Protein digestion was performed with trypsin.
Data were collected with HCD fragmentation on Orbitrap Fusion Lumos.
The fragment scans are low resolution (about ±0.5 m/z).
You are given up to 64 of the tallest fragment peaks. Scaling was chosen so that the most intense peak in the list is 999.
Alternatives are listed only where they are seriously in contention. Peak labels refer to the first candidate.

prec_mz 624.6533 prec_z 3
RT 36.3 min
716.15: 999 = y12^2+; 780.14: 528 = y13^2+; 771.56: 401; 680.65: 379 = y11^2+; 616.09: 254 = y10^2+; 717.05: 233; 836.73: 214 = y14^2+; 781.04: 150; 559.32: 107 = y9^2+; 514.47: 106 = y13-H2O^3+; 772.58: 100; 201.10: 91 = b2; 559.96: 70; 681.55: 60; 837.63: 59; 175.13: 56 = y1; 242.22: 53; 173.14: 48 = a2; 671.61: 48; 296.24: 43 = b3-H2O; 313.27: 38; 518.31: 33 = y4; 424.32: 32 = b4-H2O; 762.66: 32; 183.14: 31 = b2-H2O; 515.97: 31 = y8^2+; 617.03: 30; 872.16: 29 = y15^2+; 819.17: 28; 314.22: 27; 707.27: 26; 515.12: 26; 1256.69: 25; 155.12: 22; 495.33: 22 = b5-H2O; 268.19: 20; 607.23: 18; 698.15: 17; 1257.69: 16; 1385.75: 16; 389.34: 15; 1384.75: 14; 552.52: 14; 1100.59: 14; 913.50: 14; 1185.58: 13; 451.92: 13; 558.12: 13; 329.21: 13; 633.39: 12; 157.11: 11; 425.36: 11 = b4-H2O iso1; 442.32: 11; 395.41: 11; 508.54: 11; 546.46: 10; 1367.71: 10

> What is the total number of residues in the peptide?
The peptide has 16 residues.

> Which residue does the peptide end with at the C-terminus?
The residue is arginine (R).

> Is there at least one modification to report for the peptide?
No, none to report.

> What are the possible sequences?
EALQAELSQLRDEVDR (0.99)

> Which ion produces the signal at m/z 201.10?
m/z 201.10 represents b2, namely the first 2 residues (EA), charge 1+.